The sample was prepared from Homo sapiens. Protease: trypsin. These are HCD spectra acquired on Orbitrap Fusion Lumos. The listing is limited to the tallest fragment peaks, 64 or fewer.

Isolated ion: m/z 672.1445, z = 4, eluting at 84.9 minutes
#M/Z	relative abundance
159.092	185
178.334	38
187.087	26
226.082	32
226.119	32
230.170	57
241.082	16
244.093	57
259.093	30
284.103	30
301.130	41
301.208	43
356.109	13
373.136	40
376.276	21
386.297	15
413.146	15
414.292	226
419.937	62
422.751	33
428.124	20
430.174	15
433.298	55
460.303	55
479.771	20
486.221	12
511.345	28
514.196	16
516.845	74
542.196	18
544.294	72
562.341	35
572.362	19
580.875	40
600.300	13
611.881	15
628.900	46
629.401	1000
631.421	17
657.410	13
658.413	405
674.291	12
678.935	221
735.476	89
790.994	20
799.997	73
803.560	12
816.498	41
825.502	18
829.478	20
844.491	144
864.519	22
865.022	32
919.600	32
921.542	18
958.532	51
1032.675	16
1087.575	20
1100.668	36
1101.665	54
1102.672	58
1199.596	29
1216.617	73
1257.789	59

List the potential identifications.
1. [TMT6plex]-ALPFWNEEIVPQIK[TMT6plex]EGK[TMT6plex]: 0.99

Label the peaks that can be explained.
376.276 -> y_1 +K[TMT6plex], 433.298 -> y_2 +G, 562.341 -> y_3 +E, 919.600 -> y_4 +K[TMT6plex], 460.303 -> y_4^2, 1032.675 -> y_5 +I, 516.845 -> y_5^2, 580.875 -> y_6^2 +Q, 1257.789 -> y_7 +P, 629.401 -> y_7^2, 419.937 -> y_7^3, 678.935 -> y_8^2 +V, 735.476 -> y_9^2 +I, 799.997 -> y_10^2 +E, 864.519 -> y_11^2 +E, 921.542 -> y_12^2 +N, 301.208 -> b_1 +[TMT6plex]-A, 414.292 -> b_2 +L, 511.345 -> b_3 +P, 658.413 -> b_4 +F, 844.491 -> b_5 +W, 958.532 -> b_6 +N, 1087.575 -> b_7 +E, 1216.617 -> b_8 +E, 572.362 -> y_6-NH3^2, 790.994 -> y_10-H2O^2, 1199.596 -> b_8-NH3, 386.297 -> a_2, 816.498 -> a_5, 226.082 -> int NE-H2O, 226.119 -> int PQ, 241.082 -> int EE-H2O, 244.093 -> int NE, 259.093 -> int EE, 301.130 -> int WN, 373.136 -> int NEE, 430.174 -> int WNE, 486.221 -> int NEEI, 544.294 -> int LPFW, 657.410 -> int IK[TMT6plex]EG, 674.291 -> int PFWNE, 825.502 -> int PQIK[TMT6plex]E, 159.092 -> imm(W), 230.170 -> intact tag, 865.022 -> y_11^2+i

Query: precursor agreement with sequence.
Computed m/z 672.1450, giving -0.8 ppm error.

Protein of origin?
Probable phosphoglycerate mutase 4 (PGAM4, Q8N0Y7), residues 163 to 179 (shared; other genes: 1).

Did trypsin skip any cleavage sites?
Missed cleavage count: 1; located after K14.